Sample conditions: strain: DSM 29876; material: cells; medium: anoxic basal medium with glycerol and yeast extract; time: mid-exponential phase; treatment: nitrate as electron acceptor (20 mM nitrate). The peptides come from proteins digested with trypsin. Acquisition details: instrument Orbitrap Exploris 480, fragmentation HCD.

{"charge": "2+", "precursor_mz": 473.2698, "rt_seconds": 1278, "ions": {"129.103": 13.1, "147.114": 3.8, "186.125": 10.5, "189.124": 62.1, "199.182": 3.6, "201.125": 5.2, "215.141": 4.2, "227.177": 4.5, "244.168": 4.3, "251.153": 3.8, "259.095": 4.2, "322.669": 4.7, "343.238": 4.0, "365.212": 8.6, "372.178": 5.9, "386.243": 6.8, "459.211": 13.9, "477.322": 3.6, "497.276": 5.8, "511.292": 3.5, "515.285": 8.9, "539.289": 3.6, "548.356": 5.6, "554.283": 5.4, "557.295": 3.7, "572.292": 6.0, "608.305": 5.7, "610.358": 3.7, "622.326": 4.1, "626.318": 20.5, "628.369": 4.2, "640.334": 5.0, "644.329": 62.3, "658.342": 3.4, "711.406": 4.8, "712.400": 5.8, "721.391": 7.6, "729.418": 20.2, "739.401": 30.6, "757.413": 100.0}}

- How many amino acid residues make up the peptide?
  Peptide length = 9 residues.

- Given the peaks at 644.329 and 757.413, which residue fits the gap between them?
  gap=113.084; residue=leucine or isoleucine (L/I); residue mass=113.084

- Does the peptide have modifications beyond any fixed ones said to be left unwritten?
  Negative.

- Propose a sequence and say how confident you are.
  GKTVEEILG - confident

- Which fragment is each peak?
  186.13 = b2+, 189.12 = y2+, 199.18 = internal IL-CO, 201.13 = internal TV, 227.18 = internal IL, 259.10 = internal EE, 322.67 = b6++, 372.18 = internal EEI, 386.24 = b4+, 459.21 = internal TVEE, 497.28 = b5-H2O+, 515.29 = b5+, 626.32 = b6-H2O+, 644.33 = b6+, 729.42 = a7+, 739.40 = b7-H2O+, 757.41 = b7+

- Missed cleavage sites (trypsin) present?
  Cleavage was missed after K2, for a total of 1.

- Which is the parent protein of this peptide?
  Small ribosomal subunit protein uS5 (rpsE, A0A8S0W1Z3), residues 158 to 166.

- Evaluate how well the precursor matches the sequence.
  Referenced to the computed m/z of 473.2662, the error is +7.6 ppm.

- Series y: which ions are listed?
  y2.